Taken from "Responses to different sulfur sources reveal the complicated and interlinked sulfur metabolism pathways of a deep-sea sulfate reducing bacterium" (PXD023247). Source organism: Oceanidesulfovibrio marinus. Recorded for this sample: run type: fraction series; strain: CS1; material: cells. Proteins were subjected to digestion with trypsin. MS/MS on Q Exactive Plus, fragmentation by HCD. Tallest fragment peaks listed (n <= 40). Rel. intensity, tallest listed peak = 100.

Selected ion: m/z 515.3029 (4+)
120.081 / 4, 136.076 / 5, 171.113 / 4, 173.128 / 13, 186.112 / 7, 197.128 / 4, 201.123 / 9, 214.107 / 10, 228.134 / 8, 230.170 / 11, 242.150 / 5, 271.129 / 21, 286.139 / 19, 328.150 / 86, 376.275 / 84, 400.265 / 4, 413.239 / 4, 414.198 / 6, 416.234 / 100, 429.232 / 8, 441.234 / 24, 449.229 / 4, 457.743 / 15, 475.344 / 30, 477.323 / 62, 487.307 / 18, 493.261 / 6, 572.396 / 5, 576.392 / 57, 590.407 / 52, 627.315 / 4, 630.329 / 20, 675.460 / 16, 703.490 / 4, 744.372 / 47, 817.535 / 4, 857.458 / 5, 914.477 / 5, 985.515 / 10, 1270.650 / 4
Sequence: (+229.16)-ADVDNLGALGDIVTVK(+229.16)
ID confidence: confident, 99%
Mods: a TMT 6/10/11-plex tag on the N-terminus and a TMT 6/10/11-plex tag on K16
Chemical formula: C85[13C]8H158N20[15N]2O29
Backbone bonds with an ion: 11 of 15
From protein: Large ribosomal subunit protein bL9 (rplI, A0ABX6NK14)
Organism: Oceanidesulfovibrio marinus
Observed mass: 2057.182 Da
Residues the ladder does not order: A1-D2, V3-D4, L9-D11
Assignments: y_1 +K(+229.16) at 376.275; y_2 +V at 475.344; y_3 +T at 576.392; y_4 +V at 675.460; b_2 +(+229.16)-AD at 416.234; b_4 +VD at 630.329; b_5 +N at 744.372; b_6 +L at 857.458; b_7 +G at 914.477; b_8 +A at 985.515; b_11 +LGD at 1270.650; a_3 at 487.307; int LG at 171.113; int VT-CO at 173.128; int VT at 201.123; int NL at 228.134; int LGA at 242.150; int LGD at 286.139; int DIVT at 429.232; tag ion at 230.170